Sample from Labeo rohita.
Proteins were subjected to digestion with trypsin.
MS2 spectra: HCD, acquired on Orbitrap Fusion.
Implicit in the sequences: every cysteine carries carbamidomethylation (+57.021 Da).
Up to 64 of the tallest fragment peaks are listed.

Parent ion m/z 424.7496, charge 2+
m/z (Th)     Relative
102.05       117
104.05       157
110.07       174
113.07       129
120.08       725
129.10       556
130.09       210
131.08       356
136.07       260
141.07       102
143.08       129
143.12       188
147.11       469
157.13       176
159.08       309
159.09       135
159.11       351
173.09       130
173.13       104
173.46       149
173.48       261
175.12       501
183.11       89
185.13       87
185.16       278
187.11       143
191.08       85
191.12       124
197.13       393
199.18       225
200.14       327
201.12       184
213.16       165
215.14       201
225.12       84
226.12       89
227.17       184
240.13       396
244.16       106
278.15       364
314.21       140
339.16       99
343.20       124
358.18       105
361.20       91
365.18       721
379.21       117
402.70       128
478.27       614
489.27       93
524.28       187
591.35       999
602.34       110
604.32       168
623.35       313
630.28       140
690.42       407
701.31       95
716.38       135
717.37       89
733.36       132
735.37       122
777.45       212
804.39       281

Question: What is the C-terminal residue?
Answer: Residue: lysine (K).

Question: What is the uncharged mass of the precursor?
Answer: Take the m/z, subtract 1.00728, multiply what remains by 2, and you get 847.485 Da.

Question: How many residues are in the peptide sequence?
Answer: 8 residues in total.

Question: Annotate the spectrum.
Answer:
147.11: y1
278.15: y2
365.18: y3
478.27: y4
591.35: y5
690.42: y6
777.45: y7
159.08: b2
129.10: y1-H2O
130.09: y1-NH3
141.07: b2-H2O
240.13: b3-H2O
131.08: a2
314.21: int. LLS
104.05: M immonium

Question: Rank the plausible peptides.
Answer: ASVLLSMK (0.99)